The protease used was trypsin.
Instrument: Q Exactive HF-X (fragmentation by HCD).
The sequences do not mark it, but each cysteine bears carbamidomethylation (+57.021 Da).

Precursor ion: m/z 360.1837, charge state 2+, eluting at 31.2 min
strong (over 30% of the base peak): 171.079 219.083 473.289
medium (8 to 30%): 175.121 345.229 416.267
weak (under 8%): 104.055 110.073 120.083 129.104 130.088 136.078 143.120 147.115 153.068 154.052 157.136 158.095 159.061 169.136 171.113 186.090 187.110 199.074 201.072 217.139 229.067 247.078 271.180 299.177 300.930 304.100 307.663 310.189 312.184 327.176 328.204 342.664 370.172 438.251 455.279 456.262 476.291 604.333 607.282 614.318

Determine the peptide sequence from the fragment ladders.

The uncharged mass of the precursor at m/z 360.1837 (2+) is 718.353 Da.

The y-ion series, read from the C-terminus, with a start of 19.018 (water plus a proton):
y1 175.121: +156.103 = R
y3 345.229: +170.108 = a mass that would fit A + V, or G + L/I
y4 416.267: +71.038 = A
y5 473.289: +57.022 = G
y6 604.333: +131.044 = M
From the final y ion to the whole peptide (MH+): 115.03 = D

Reading the b ions from the N-terminus, with a proton (1.007) as the start:
b2 247.078: +246.071 = a mass that would fit D + M
b3 304.100: +57.022 = G

So far the sequence reads DMGA[170.108 Da]R, with masses in place of the unread parts.

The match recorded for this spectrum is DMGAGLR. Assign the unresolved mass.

170.108: GL, 170.106 by calculation
Total: 718.343 Da calculated, 718.353 Da from the precursor.

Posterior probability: 0.99
Labelled peaks:
y1 175.12
y3 345.23
y4 416.27
y5 473.29
y6 604.33
b2 247.08
b3 304.10
y1-NH3 158.10
y2-NH3 271.18
y3-NH3 328.20
y5-NH3 456.26
b2-H2O 229.07
a2 219.08
internal GAG 186.09
internal GAGL 299.18
M immonium 104.06